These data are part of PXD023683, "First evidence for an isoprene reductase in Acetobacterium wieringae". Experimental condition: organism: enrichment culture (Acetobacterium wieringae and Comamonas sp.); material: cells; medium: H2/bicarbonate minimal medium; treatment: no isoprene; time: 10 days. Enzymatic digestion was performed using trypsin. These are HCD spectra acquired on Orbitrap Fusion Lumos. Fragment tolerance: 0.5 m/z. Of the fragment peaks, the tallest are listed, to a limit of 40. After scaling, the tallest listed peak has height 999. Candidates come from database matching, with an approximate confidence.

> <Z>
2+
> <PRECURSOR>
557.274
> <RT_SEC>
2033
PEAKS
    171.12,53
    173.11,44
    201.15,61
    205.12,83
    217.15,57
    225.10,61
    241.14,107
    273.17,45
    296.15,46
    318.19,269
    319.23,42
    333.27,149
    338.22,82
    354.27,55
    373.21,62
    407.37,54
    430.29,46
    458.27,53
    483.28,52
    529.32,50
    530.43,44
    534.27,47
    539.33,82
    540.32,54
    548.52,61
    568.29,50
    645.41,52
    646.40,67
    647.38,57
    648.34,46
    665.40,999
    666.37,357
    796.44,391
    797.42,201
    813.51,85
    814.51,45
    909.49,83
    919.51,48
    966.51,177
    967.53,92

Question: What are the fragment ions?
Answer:
b2+ 205.12
b3+ 318.19
y5++ 333.27
y2+ 338.22
b5-NH3+ 529.32
y4+ 568.29
y5+ 665.40
y5+ isotope 666.37
y6+ 796.44
y6+ isotope 797.42
y7+ 909.49
y8+ 966.51
y8+ isotope 967.53

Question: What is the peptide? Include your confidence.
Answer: FGIMPTEYR
How sure: 99%